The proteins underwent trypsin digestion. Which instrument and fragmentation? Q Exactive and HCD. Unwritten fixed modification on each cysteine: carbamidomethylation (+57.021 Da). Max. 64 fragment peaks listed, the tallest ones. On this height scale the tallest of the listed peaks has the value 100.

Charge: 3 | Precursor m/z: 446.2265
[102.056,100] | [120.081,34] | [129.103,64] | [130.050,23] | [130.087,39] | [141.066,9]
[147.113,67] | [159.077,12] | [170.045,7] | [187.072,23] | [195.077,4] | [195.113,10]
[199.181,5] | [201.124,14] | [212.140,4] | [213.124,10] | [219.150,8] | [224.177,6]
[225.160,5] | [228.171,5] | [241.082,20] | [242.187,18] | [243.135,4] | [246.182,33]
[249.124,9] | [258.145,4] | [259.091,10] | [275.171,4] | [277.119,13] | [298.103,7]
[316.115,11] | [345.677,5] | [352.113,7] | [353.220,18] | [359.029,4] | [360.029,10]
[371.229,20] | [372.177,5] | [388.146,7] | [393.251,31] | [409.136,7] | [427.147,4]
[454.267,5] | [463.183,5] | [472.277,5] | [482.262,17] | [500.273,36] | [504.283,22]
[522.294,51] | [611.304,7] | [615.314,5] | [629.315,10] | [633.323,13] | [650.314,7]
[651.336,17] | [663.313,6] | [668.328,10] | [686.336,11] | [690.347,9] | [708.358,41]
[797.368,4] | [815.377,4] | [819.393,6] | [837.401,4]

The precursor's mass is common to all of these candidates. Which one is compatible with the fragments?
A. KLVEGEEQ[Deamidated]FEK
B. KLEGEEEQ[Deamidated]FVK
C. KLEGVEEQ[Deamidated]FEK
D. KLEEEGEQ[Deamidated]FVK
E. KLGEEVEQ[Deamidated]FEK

KLEEEGEQ[Deamidated]FVK, candidate D. Matched b and y ions per candidate: 2 for A, 9 for B, 3 for C, 13 for D and 2 for E.

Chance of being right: 99%
Explained peaks: imm(E) at 102.06, y1 at 147.11, y1-H2O at 129.10, y4 at 522.29, y6 at 708.36, y1-NH3 at 130.09, b4 at 500.27, imm(F) at 120.08, y2 at 246.18, y3 at 393.25, int(EG) at 187.07, y4-H2O at 504.28, int(EE-H2O) at 241.08, b3 at 371.23, b2 at 242.19, b3-H2O at 353.22, b4-H2O at 482.26, y5 at 651.34, y5-H2O at 633.32, int(Q[Deamidated]F) at 277.12, int(EG-CO) at 159.08, b6 at 686.34, int(EEG) at 316.12, int(EE) at 259.09, b5 at 629.32, b6-H2O at 668.33, y6-H2O at 690.35, int(Q[Deamidated]F-CO) at 249.12, int(EEG-H2O) at 298.10, b5-H2O at 611.30, b2-H2O at 224.18, y7-H2O at 819.39, int(GEQ[Deamidated]F) at 463.18, int(LEE) at 372.18, a4 at 472.28, y6-H2O++ at 345.68, b2-NH3 at 225.16, y2-H2O at 228.17, b7 at 815.38, int(LE) at 243.14, b7-H2O at 797.37, y7 at 837.40